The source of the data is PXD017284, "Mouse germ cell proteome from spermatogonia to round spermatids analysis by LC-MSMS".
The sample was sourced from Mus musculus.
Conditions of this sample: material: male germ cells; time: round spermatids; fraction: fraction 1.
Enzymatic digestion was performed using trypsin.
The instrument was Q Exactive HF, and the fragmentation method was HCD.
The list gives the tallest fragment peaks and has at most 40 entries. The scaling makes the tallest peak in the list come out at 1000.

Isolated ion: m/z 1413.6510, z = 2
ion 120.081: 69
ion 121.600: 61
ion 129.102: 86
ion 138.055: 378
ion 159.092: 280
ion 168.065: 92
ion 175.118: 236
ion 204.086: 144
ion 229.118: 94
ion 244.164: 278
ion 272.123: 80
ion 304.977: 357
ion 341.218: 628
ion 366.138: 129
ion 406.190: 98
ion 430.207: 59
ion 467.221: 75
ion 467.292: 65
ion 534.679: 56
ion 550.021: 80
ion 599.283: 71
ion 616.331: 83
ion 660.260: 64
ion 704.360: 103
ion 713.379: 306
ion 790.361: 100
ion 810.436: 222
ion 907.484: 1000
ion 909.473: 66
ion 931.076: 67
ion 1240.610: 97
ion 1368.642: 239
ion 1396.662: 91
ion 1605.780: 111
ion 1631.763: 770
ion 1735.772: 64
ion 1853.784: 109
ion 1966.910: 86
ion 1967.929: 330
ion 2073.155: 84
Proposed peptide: GVDWSDSLPEC(cam)VIATC(cam)EPPPPISN(deam)GK
Est. probability: 0.75
Peak annotations:
  406.19 y4
  616.33 y6
  713.38 y7
  810.44 y8
  907.48 y9
  1368.64 y13
  1966.91 y18
  272.12 b3
  660.26 b6
  129.10 a2
  599.28 int PEC(cam)VI
  159.09 Imm-W